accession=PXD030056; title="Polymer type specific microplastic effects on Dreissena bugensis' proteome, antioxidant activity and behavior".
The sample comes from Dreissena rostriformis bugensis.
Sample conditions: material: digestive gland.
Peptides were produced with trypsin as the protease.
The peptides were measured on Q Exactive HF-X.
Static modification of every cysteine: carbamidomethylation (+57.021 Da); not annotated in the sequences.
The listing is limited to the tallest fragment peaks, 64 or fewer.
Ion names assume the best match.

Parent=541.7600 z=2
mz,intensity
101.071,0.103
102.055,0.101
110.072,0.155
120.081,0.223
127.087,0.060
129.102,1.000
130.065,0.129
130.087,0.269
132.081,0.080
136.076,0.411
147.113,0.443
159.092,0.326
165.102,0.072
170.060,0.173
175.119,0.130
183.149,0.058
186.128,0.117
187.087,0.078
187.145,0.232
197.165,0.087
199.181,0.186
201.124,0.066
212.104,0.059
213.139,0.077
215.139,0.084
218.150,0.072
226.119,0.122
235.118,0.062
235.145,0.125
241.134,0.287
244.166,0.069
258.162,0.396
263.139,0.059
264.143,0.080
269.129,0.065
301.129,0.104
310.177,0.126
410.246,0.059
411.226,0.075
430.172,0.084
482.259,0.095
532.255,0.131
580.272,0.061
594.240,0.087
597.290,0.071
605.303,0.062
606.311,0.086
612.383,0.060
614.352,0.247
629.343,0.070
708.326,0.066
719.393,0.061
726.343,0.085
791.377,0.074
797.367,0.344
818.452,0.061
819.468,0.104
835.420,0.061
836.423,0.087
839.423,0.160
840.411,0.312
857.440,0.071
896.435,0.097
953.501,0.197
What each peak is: 102.06 [imm. E] | 129.10 [y1-H2O] | 130.09 [y1-NH3] | 136.08 [imm. Y] | 147.11 [y1] | 159.09 [imm. W] | 258.16 [a2] | 310.18 [y2] | 411.23 [y3] | 482.26 [y4] | 580.27 [y5-NH3] | 597.29 [y5] | 708.33 [y6-H2O] | 726.34 [y6] | 797.37 [y7] | 896.44 [y8]
Putative peptide: WVAEDATYK
Certainty: 99%
Other candidates: nothing close
Formula: C50H71N11O16; Error: -2.4 ppm; Intensity explained: 43%; Bonds covered: 8 of 8; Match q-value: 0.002